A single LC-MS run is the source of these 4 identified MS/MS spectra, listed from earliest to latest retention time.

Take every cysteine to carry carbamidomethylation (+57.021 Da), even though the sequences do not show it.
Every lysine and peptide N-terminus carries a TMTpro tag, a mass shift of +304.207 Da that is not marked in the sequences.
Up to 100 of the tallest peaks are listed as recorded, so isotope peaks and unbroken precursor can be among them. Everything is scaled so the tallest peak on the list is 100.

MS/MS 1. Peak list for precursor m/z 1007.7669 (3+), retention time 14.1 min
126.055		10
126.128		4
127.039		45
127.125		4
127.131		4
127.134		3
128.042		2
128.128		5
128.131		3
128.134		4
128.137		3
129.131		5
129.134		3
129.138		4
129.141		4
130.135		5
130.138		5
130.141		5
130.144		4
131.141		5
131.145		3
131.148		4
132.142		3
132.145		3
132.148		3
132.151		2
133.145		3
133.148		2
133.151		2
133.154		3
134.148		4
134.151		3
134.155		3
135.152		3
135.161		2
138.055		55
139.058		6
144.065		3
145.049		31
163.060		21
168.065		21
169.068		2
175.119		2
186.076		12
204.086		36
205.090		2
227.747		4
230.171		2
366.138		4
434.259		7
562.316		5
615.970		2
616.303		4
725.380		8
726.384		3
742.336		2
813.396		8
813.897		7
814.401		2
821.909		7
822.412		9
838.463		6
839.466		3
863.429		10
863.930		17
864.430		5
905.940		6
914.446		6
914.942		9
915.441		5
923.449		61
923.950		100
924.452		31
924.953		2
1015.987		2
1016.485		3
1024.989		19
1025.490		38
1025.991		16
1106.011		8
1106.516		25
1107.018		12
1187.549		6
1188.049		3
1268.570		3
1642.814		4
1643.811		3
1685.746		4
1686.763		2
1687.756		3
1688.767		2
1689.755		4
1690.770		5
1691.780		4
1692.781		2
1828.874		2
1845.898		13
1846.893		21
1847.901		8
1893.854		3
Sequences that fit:
1) EQYIHEN[+1378.4757]YSR 90%
Interpreted peaks: Y1++ iso1 at 923.950, Y1++ at 923.449, HexNAc fragment at 138.055, Y2++ iso1 at 1025.490, HexNAc at 204.086, Y1++ iso2 at 924.452, Y1 iso1 at 1846.893, HexNAc-2H2O at 168.065, Y2++ at 1024.989, Y2++ iso2 at 1025.991, Y1 at 1845.898, HexNAc-H2O at 186.076, Y0++ iso1 at 822.412, Y1 iso2 at 1847.901, Y3++ at 1106.011, b3 at 725.380, Y0++ at 821.909, b1 at 434.259, HexNAc fragment iso1 at 139.058, b4 at 838.463, tag reporter at 130.135, tag reporter at 129.131, b2 at 562.316, tag reporter at 128.128, tag reporter at 130.141, tag reporter at 131.141, tag reporter at 130.138, tag reporter at 126.128, tag reporter at 129.138, tag reporter at 134.148, Y1+++ iso1 at 616.303, tag reporter at 131.148, tag reporter at 127.131, HexHexNAc at 366.138, Y0 at 1642.814, tag reporter at 128.134, tag reporter at 129.141, tag reporter at 127.125, tag reporter at 130.144, tag reporter at 128.137, tag reporter at 134.155, tag reporter at 133.154, tag reporter at 131.145, tag reporter at 132.142, Y0 iso1 at 1643.811, tag reporter at 132.148, b4 iso1 at 839.466, tag reporter at 135.152, tag reporter at 128.131, tag reporter at 134.151, tag reporter at 133.145, tag reporter at 132.145, HexNAc fragment at 144.065, tag reporter at 129.134, tag reporter at 127.134, b3 iso1 at 726.384, Y1++ iso3 at 924.953, tag reporter at 133.148, HexNAc iso1 at 205.090, Y1+++ at 615.970, y1 at 175.119, tag reporter at 132.151, tag reporter at 133.151, HexNAc-2H2O iso1 at 169.068, tag reporter at 135.161

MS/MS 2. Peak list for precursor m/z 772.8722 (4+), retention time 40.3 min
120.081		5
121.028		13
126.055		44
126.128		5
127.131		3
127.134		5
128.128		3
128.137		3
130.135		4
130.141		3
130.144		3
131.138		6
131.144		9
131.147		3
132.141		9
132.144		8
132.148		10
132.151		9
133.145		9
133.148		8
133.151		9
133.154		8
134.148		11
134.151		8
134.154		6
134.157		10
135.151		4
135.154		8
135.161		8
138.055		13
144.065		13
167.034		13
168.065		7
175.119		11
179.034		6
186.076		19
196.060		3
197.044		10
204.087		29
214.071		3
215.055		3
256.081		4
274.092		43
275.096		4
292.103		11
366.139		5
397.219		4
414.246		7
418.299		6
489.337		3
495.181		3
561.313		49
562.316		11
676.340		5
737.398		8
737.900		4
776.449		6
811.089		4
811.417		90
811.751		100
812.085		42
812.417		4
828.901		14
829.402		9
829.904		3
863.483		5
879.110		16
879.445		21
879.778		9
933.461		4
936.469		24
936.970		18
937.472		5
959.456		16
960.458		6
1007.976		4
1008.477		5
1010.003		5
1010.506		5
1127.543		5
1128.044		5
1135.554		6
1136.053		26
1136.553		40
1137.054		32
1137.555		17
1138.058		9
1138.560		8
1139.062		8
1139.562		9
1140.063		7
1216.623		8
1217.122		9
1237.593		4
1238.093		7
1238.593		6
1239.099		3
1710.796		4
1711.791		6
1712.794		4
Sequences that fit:
1) LAGTESPVREEPGEDFPAAR + O-linked sugar of composition HexNAc1Hex1NeuAc1 (+656.228 Da) (site open) 90%
Interpreted peaks: Y0+++ iso1 at 811.751, Y0+++ at 811.417, y5 at 561.313, NeuAc-H2O at 274.092, Y0+++ iso2 at 812.085, HexNAc at 204.087, b15++ at 936.469, Y1+++ iso1 at 879.445, HexNAc-H2O at 186.076, b15++ iso1 at 936.970, Y1+++ at 879.110, y9 at 959.456, y15++ at 828.901, HexNAc fragment at 144.065, HexNAc fragment at 138.055, y1 at 175.119, y5 iso1 at 562.316, tag reporter at 134.148, NeuAc at 292.103, tag reporter at 132.148, tag reporter at 134.157, tag reporter at 132.141, Y1+++ iso2 at 879.778, y15++ iso1 at 829.402, tag reporter at 133.145, tag reporter at 132.151, tag reporter at 133.151, Y0++ iso1 at 1217.122, tag reporter at 131.144, b11++ at 737.398, tag reporter at 133.154, tag reporter at 135.161, tag reporter at 133.148, tag reporter at 134.151, tag reporter at 132.144, Y0++ at 1216.623, tag reporter at 135.154, y4 at 414.246, HexNAc-2H2O at 168.065, tag reporter at 134.154, y9 iso1 at 960.458, b5 at 776.449, tag reporter at 131.138, b1 at 418.299, tag reporter at 127.134, HexHexNAc at 366.139, b16++ at 1010.003, tag reporter at 126.128, b6 at 863.483, imm. F at 120.081, y6 at 676.340, b15++ iso2 at 937.472, b16++ iso1 at 1010.506, y19++ iso1 at 1008.477, b11++ iso1 at 737.900, tag reporter at 135.151, Y0+++ iso3 at 812.417, y4-NH3 at 397.219, y19++ at 1007.976, NeuAc-H2O iso1 at 275.096, tag reporter at 130.135, tag reporter at 128.128, tag reporter at 130.144, tag reporter at 131.147, tag reporter at 130.141, y15++ iso2 at 829.904, tag reporter at 127.131, b2 at 489.337, tag reporter at 128.137

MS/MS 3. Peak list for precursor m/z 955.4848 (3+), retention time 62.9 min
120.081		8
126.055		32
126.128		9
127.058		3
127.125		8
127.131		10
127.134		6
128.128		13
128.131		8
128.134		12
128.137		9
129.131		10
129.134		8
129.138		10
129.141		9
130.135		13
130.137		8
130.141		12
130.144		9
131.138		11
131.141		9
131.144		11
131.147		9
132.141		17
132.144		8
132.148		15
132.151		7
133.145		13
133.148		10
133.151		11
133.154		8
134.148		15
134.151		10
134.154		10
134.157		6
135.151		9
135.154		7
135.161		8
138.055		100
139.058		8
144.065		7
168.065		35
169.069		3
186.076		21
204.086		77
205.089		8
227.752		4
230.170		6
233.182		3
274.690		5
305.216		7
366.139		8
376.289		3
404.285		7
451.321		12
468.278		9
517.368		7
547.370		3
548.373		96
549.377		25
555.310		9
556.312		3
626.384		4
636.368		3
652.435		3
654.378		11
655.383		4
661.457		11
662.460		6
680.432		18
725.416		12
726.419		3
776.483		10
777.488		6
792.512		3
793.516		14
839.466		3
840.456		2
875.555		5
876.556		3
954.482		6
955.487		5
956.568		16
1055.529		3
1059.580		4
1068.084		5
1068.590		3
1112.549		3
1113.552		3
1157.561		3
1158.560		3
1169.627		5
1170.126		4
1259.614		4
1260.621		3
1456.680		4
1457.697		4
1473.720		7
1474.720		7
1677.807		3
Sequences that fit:
1) YSVAN[+730.2644]DTGFVDIPK 90%
Interpreted peaks: HexNAc fragment at 138.055, y2 at 548.373, HexNAc at 204.086, HexNAc-2H2O at 168.065, y2 iso1 at 549.377, HexNAc-H2O at 186.076, tag reporter at 132.141, tag reporter at 134.148, tag reporter at 132.148, tag reporter at 130.135, tag reporter at 133.145, tag reporter at 128.128, tag reporter at 128.134, y1 at 451.321, b4 at 725.416, tag reporter at 130.141, tag reporter at 133.151, tag reporter at 131.144, b3 at 654.378, y3 at 661.457, tag reporter at 131.138, y4 at 776.483, tag reporter at 129.138, tag reporter at 127.131, tag reporter at 129.131, tag reporter at 133.148, tag reporter at 134.154, tag reporter at 134.151, tag reporter at 131.141, tag reporter at 126.128, tag reporter at 128.137, tag reporter at 129.141, tag reporter at 130.144, tag reporter at 135.151, tag reporter at 131.147, b1 at 468.278, b2 at 555.310, tag reporter at 127.125, tag reporter at 128.131, tag reporter at 135.161, tag reporter at 129.134, tag reporter at 133.154, HexHexNAc at 366.139, tag reporter at 132.144, HexNAc iso1 at 205.089, tag reporter at 130.137, imm. F at 120.081, HexNAc fragment iso1 at 139.058, b11 iso1 at 1474.720, tag reporter at 135.154, tag reporter at 132.151, HexNAc fragment at 144.065, tag ion at 305.216, b11 at 1473.720, y4 iso1 at 777.488, y3 iso1 at 662.460, tag reporter at 134.157, tag reporter at 127.134, p+++ at 955.487, y5 at 875.555, y2++ at 274.690, b9 at 1259.614, a3 at 626.384, b3 iso1 at 655.383, b11-NH3 at 1456.680, b5 at 839.466, b4 iso1 at 726.419, b9 iso1 at 1260.621, b8 iso1 at 1113.552, y5 iso1 at 876.556, b3-H2O at 636.368, b2 iso1 at 556.312, HexNAc-2H2O iso1 at 169.069, b7 at 1055.529, b8 at 1112.549

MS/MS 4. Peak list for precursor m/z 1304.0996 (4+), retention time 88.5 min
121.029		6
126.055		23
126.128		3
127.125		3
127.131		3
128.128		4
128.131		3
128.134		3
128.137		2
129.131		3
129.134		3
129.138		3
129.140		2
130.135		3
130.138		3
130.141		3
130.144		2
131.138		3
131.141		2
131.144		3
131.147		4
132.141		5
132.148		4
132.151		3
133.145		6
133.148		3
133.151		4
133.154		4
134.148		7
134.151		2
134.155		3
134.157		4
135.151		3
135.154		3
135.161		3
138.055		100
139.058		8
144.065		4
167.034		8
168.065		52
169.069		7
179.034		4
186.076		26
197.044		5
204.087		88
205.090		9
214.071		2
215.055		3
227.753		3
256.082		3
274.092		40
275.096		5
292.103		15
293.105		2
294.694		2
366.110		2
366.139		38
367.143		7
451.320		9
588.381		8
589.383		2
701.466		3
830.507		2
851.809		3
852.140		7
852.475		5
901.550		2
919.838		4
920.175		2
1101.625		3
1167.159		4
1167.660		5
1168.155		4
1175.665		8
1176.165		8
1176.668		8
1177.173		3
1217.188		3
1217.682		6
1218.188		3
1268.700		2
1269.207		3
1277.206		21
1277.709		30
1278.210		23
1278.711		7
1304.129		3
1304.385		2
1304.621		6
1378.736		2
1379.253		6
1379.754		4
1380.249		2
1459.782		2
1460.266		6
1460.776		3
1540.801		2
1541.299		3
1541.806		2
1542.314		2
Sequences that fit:
1) GLGFNLTELAEAEIHK plus an N-glycan near 2862 Da; its composition is open, taking the precursor as the M+1 isotope peak 90%
Interpreted peaks: HexNAc fragment at 138.055, HexNAc at 204.087, HexNAc-2H2O at 168.065, NeuAc-H2O at 274.092, HexHexNAc at 366.139, Y1++ iso1 at 1277.709, HexNAc-H2O at 186.076, Y1++ iso2 at 1278.210, Y1++ at 1277.206, NeuAc at 292.103, HexNAc iso1 at 205.090, y1 at 451.320, Y0++ iso1 at 1176.165, y2 at 588.381, Y0++ at 1175.665, HexNAc fragment iso1 at 139.058, Y0++ iso2 at 1176.668, Y1++ iso3 at 1278.711, Y1+++ iso1 at 852.140, HexNAc-2H2O iso1 at 169.069, HexHexNAc iso1 at 367.143, tag reporter at 134.148, tag reporter at 133.145, NeuAc-H2O iso1 at 275.096, tag reporter at 132.141, Y1+++ iso2 at 852.475, tag reporter at 133.151, HexNAc fragment at 144.065, tag reporter at 132.148, tag reporter at 134.157, tag reporter at 128.128, tag reporter at 133.154, tag reporter at 131.147, tag reporter at 129.134, tag reporter at 129.131, tag reporter at 129.138, tag reporter at 135.154, tag reporter at 131.138, tag reporter at 127.131, Y1+++ at 851.809, tag reporter at 132.151, tag reporter at 135.161, tag reporter at 127.125, tag reporter at 134.155, tag reporter at 128.131, Y4++ iso1 at 1541.299, tag reporter at 130.135, tag reporter at 130.141, tag reporter at 133.148, tag reporter at 135.151, tag reporter at 130.138, y3 at 701.466, y7 at 1101.625, tag reporter at 126.128, Y0++ iso3 at 1177.173, tag reporter at 131.144, tag reporter at 128.134, y5 at 901.550, Y2++ at 1378.736, tag reporter at 128.137, Y3++ at 1459.782, NeuAc iso1 at 293.105, y2 iso1 at 589.383, tag reporter at 130.144, tag reporter at 131.141, tag reporter at 129.140, Y4++ iso2 at 1541.806, tag reporter at 134.151, Y4++ iso3 at 1542.314, Y4++ at 1540.801, y4 at 830.507, y2++ at 294.694

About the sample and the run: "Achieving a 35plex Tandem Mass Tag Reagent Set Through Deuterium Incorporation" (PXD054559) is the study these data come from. The specimen is from Homo sapiens. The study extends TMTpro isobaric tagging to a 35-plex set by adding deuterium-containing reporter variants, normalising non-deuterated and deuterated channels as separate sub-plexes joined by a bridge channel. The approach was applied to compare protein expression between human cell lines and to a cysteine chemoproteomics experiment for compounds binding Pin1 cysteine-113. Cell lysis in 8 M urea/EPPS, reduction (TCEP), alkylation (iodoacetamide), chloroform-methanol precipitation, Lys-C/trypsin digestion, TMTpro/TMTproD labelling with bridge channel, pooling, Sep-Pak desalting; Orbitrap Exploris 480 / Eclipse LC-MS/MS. Conditions of this sample: material: cells. The peptides result from digestion with trypsin. Dissociation method: HCD.